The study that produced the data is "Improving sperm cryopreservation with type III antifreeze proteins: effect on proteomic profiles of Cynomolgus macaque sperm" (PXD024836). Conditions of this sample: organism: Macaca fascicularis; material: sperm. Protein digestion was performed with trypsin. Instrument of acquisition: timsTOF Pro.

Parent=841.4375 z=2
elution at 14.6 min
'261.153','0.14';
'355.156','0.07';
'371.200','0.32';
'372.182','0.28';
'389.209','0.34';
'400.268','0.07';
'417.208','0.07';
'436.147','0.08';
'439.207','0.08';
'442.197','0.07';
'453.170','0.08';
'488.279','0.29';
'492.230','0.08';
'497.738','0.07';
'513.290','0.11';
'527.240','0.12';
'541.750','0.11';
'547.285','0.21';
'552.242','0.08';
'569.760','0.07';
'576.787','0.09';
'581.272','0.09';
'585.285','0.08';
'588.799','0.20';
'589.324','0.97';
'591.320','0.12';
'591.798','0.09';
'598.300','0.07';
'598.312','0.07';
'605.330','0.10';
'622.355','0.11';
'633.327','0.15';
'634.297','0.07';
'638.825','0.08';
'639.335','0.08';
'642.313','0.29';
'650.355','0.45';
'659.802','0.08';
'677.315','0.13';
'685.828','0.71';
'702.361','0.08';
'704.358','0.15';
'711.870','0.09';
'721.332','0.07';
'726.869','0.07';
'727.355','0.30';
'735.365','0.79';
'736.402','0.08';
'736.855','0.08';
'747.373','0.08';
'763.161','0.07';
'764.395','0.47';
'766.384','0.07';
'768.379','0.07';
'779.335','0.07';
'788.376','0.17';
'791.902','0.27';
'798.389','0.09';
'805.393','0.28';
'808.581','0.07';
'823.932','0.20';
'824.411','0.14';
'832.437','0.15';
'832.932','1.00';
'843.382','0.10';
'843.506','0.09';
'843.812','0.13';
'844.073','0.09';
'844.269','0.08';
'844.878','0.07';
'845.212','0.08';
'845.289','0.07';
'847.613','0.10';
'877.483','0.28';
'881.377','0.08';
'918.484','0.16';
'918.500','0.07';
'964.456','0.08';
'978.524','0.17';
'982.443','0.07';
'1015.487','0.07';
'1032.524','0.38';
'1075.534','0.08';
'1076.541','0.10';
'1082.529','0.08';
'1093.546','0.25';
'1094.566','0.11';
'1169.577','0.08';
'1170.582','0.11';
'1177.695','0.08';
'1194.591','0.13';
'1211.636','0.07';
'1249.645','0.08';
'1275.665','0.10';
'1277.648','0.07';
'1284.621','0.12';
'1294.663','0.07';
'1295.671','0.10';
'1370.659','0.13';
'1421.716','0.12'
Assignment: VIVSNHNLTDTVQNK (0.99)
PTMs: none
Formula: C71H120N22O25
Monoisotopic mass: 1680.8795 Da
Mass error: -11.3 ppm
Cleavages seen: 14 of 14
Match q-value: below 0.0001
Measured neutral mass: 1680.860 Da
Order not fixed by the main ion series: none
Matched peaks:
832.93,precursor-NH3^2
589.32,y5
735.37,y13^2
685.83,y12^2
764.40,b7
650.36,b6
1032.52,y9
389.21,y3
371.20,y3-H2O
488.28,y4
642.31,y11^2
877.48,b8
372.18,y3-NH3
805.39,y7
791.90,y14^2
1093.55,b10
547.29,b10^2
588.80,b11-H2O^2
788.38,y7-NH3
978.52,b9
918.48,y8
832.44,precursor-H2O^2
704.36,y6
633.33,b6-NH3
261.15,y2
1370.66,y12
1194.59,b11
677.32,y12-NH3^2
1421.72,b13
622.36,a6
513.29,b5
1170.58,y10 iso1
1275.67,b12-H2O
1076.54,b10-NH3
576.79,y10-NH3^2
638.83,b12-NH3^2
702.36,b13-H2O^2
736.40,a7
1169.58,y10
747.37,b7-NH3
1075.53,b10-H2O
585.29,y10^2
768.38,b14^2
1015.49,y9-NH3